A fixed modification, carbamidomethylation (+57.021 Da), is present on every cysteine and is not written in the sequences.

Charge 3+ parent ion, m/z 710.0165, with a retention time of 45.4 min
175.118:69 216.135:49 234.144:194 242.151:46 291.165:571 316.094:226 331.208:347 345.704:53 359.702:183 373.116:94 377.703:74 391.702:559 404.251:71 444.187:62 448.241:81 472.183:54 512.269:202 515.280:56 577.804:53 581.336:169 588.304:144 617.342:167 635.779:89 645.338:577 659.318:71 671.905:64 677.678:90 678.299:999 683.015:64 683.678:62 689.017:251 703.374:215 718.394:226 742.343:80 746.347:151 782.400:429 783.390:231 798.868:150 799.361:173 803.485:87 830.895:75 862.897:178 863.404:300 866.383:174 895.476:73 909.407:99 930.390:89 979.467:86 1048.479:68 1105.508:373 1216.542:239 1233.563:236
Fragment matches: no assignments
Call: unidentified
Observed mass: 2127.028 Da

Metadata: Protein cleavage by trypsin. Measurements were performed with Q Exactive as the instrument.